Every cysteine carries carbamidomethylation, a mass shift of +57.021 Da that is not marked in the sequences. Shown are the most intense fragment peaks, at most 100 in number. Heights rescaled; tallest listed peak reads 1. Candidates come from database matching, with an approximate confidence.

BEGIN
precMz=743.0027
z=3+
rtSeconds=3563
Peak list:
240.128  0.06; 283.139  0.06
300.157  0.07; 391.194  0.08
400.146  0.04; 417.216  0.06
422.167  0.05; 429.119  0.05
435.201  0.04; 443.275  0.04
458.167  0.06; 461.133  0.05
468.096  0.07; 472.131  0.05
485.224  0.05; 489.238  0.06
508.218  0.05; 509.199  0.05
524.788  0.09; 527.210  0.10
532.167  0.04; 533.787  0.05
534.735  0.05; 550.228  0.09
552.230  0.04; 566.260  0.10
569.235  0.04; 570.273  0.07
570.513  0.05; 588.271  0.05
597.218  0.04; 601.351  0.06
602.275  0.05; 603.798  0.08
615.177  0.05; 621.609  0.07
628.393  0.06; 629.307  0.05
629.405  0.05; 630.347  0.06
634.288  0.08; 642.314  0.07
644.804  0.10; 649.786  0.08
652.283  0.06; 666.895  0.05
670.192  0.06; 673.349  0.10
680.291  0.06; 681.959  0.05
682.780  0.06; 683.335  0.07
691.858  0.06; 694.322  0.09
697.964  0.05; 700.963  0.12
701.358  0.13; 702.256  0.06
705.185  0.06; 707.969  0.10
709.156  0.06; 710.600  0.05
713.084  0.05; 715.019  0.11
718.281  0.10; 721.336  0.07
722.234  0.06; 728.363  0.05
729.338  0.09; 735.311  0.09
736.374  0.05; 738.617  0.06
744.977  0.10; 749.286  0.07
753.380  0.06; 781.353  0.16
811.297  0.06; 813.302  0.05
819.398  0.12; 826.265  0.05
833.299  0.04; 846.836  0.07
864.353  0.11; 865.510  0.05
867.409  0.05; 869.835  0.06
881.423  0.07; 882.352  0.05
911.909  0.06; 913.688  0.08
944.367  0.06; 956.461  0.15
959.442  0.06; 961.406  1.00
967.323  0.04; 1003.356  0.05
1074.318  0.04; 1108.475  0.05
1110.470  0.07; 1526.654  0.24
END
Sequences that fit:
* SDIAVSGAPSAYFPEGQDCQK, probability 90%
PTMs: only the fixed ones
Chemical formula: C95H143N25O35S
Monoisotopic mass: 2225.9899 Da
Explained intensity: 34%
Bond coverage: 8 of 20
Annotated peaks: 435.201 y3+; 550.228 y4+; 735.311 y6+; 864.353 y7+; 961.406 y8+; 1108.475 y9+; 1526.654 y13+; 701.358 b8+; 956.461 b11+; 718.281 y6-NH3+; 944.367 y8-NH3+; 911.909 y17-H2O++; 683.335 b8-H2O+; 867.409 b10-H2O+; 673.349 a8+; 300.157 int DIA; 527.210 int PEGQD; 566.260 int PSAYF

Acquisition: Peptides were produced with trypsin as the protease. These spectra were measured on timsTOF Pro.